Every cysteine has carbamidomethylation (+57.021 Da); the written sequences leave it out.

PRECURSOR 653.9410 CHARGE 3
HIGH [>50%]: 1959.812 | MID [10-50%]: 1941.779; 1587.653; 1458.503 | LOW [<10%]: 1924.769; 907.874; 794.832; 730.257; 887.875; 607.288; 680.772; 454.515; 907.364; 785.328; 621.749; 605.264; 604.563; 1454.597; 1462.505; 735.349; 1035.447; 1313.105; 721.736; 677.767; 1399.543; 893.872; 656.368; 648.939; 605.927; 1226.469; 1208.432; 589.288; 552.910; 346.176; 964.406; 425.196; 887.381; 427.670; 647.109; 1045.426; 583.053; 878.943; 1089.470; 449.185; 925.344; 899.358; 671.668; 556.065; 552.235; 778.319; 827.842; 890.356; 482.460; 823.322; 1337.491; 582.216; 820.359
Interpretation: WWNDDHAADNQTEAMR
Match confidence: high, 99%
Modifications: none
Calculated monoisotopic mass: 1958.7966 Da
Precursor mass error: +2.3 ppm
Bond coverage: 10 of 15
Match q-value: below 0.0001
Species: Phytophthora nicotianae
Measured neutral mass: 1958.801 Da
Stretches of unproven order: N3-H6, E13-A14, M15-R16
Fragment matches:
y5+	607.288
y6+	735.349
y7++	425.196
y8+	964.406
y9+	1035.447
y14+	1587.653
y15++	887.381
b6++	427.670
b7+	925.344
b12+	1454.597
b14++	827.842
y5-H2O+	589.288
y10-NH3+	1089.470
y14-H2O++	785.328
b7-H2O+	907.364
b10-NH3+	1208.432
precursor+	1959.812

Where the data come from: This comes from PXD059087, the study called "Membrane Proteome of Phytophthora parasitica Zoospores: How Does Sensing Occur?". The sample was obtained from Phytophthora nicotianae. Recorded for this sample: material: zoospore flagella membrane fraction; time: zoospore stage; medium: V8 liquid medium, then 2% water agar for 7 days, zoospores released in water; extract: membrane-enriched (Mem-PER), SDS-PAGE gel band in-gel tryptic digest. Peptides were produced with trypsin as the protease. Acquired on timsTOF Pro.